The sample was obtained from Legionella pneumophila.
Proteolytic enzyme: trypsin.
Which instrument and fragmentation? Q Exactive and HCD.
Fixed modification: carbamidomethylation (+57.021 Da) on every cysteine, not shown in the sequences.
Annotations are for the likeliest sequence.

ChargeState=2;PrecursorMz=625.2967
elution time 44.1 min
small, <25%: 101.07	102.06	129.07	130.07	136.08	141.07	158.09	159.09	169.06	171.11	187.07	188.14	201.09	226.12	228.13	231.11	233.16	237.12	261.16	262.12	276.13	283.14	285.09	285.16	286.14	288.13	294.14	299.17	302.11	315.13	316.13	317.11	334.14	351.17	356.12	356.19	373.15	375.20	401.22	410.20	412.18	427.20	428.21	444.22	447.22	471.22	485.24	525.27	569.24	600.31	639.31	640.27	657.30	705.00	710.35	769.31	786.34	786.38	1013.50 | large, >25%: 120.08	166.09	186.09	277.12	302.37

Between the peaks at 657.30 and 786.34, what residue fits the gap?
Peak-to-peak difference 129.04; matches glutamate (E), residue mass 129.04.

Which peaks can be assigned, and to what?
imm(Q) (101.07); imm(E) (102.06); imm(F) (120.08); internal-NA-CO (158.09); imm(W) (159.09); y1 (166.09); internal-AV (171.11); internal-NA (186.09); internal-DA (187.07); internal-AE (201.09); y2-H2O (276.13); y2-NH3 (277.12); internal-AVN (285.16); internal-DAV (286.14); y2 (294.14); internal-LGQ (299.17); b2 (302.11); internal-NAE (315.13); y3-NH3 (334.14); y3 (351.17); internal-AVNA (356.19); b3 (373.15); internal-NAEL (428.21); y4-NH3 (447.22); b5-NH3 (569.24); b6-NH3 (640.27); b6 (657.30); b7-NH3 (769.31); b7 (786.34)

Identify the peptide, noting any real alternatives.
WDAVNAELGQF
Certainty: high, 99%

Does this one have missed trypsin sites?
None present.

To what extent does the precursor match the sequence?
Against the calculated m/z of 625.2960, the error is +1.1 ppm.

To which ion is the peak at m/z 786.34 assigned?
m/z 786.34, ion b7, the first 7 residues (WDAVNAE), charge 1+.